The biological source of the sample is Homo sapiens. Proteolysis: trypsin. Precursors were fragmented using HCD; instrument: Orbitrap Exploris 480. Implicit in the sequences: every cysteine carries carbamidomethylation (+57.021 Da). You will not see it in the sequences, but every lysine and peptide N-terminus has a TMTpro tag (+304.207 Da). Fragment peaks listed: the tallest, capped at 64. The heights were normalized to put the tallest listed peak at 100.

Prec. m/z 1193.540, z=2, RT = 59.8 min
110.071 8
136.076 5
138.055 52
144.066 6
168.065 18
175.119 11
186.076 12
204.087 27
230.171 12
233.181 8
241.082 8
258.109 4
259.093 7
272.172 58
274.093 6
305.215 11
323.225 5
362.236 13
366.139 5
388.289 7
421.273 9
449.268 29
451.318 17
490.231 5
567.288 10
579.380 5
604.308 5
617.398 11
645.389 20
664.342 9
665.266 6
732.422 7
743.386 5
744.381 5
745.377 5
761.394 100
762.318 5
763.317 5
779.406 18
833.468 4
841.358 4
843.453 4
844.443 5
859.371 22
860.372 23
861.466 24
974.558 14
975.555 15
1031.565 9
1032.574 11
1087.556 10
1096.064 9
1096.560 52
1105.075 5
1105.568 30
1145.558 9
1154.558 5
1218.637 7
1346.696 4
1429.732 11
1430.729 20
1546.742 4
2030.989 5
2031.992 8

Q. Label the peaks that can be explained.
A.
175.119 → y(1)
272.172 → y(2)
665.266 → y(5)
762.318 → y(6)
859.371 → y(7)
763.317 → y(12)^2
362.236 → b(1)
449.268 → b(2)
645.389 → b(4)
732.422 → b(5)
861.466 → b(6)
1031.565 → b(8)
1346.696 → b(10)
567.288 → y(5)-H3PO4
664.342 → y(6)-H3PO4
761.394 → y(7)-H3PO4
841.358 → y(7)-H2O
843.453 → b(6)-H2O
1429.732 → b(11)-H3PO4
421.273 → a(2)
617.398 → a(4)
833.468 → a(6)
305.215 → whole tag
860.372 → y(7) iso1
1032.574 → b(8) iso1

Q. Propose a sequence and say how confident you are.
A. GSPVSEIGWET(ph)PPPES(ph)PR, confident

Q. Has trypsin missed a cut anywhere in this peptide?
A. Count: 0.

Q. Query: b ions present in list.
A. b1, b2, b4, b5, b6, b8 and b10.

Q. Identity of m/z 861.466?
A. The identity of the m/z 861.466 peak is b(6): the first 6 residues (GSPVSE), charge 1+.